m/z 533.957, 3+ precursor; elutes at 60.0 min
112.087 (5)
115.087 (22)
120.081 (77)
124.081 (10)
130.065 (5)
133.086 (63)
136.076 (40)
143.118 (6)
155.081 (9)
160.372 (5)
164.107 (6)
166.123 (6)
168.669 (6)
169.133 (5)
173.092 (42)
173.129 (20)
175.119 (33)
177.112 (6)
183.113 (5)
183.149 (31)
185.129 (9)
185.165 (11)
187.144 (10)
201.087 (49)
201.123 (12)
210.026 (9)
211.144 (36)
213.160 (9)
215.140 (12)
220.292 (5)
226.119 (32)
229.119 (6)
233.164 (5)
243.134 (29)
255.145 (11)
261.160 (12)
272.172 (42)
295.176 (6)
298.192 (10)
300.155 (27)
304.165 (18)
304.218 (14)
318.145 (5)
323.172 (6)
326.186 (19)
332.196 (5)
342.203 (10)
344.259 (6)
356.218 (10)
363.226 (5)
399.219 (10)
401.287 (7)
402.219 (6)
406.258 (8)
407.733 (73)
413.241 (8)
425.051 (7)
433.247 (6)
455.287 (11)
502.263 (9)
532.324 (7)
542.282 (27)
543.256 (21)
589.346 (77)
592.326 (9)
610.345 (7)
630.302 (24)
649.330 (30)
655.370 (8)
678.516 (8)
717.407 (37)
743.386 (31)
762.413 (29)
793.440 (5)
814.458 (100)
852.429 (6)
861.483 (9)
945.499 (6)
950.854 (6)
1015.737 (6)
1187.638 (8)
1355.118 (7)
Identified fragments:
175.119  y1 +R
272.172  y2 +P
532.324  y4 +FL
589.346  y5 +G
295.176  y5++
717.407  y6 +Q
814.458  y7 +P
407.733  y7++
945.499  y8 +M
201.087  b2 +AE
300.155  b3 +V
413.241  b4 +L
542.282  b5 +E
655.370  b6 +I
255.145  y2-NH3
399.219  y7-NH3++
173.092  a2
183.149  int. LP-CO
185.165  int. VL-CO
201.123  int. EV-CO
211.144  int. LP
213.160  int. VL
215.140  int. LE-CO
226.119  int. PQ
229.119  int. EV
233.164  int. FL-CO
243.134  int. LE
261.160  int. FL
342.203  int. EVL
356.218  int. LEI
455.287  int. VLEI
112.087  Imm-R-NH3
120.081  Imm-F
Possible sequences:
1. AEVLEIMPQGFLPR (0.99)
Modified residues: none
Formula: C73H118N18O20S
Calculated mass: 1598.8490 Da
Share of listed intensity explained: 60%
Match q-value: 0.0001
Protein: Sll1381 protein (sll1381, P74161)
Position in protein: 46-59
Neutral mass: 1598.849 Da

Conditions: The sample analysed here came from Synechocystis sp. PCC 6803 substr. GT-I. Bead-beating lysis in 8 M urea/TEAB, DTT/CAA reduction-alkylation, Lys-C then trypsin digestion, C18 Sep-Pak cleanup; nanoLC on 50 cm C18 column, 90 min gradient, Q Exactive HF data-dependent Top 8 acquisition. Sample conditions: strain: PCC 6803 substrain GT-I; material: cells; medium: BG-11; setting: turbidostat photobioreactor, artificial day-night light regime, 7% CO2. The protease used was trypsin. Acquisition details: instrument Q Exactive HF, fragmentation HCD.